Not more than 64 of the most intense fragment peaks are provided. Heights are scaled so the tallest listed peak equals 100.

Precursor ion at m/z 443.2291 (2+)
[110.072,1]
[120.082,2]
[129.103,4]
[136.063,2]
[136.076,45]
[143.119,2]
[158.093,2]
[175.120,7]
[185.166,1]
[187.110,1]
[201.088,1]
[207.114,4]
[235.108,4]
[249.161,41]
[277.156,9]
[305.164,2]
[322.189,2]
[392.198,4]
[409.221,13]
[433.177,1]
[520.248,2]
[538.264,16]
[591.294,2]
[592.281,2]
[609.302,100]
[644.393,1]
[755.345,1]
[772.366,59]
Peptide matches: {"IYAESFR": 0.99}
PTMs: none
Formula: C41H60N10O12
Theoretical neutral mass: 884.4392 Da
Error: +5.0 ppm
Matched intensity: 96%
Cleavages seen: 6 of 6
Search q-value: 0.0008
Protein: Phosphoglucomutase, alpha-D-glucose phosphate-specific (C3Y92_11715, A0A4P6HP44)
Protein positions: 519-525
Marked peaks: 175.120 -> y1, 322.189 -> y2, 409.221 -> y3, 538.264 -> y4, 609.302 -> y5, 772.366 -> y6, 277.156 -> b2, 158.093 -> y1-NH3, 305.164 -> y2-NH3, 392.198 -> y3-NH3, 520.248 -> y4-H2O, 591.294 -> y5-H2O, 592.281 -> y5-NH3, 755.345 -> y6-NH3, 249.161 -> a2, 201.088 -> internal-AE, 207.114 -> internal-YA-CO, 235.108 -> internal-YA, 120.082 -> imm. F, 136.076 -> imm. Y

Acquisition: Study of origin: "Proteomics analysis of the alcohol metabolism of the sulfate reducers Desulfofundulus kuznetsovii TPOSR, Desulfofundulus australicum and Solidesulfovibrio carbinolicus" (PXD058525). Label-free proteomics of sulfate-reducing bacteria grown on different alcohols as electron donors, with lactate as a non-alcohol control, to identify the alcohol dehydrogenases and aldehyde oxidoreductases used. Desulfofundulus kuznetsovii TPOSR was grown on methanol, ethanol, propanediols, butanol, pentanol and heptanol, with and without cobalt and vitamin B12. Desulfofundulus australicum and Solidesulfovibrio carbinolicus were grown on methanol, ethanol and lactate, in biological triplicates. Conditions of this sample: material: cells; genotype: wild type; treatment: electron donor: methanol; dose: 20 mM; medium: sulfate basal medium with cobalt and vitamin B12; time: mid-exponential phase. Digestion enzyme: trypsin. Data were collected with HCD fragmentation on Orbitrap Exploris 480.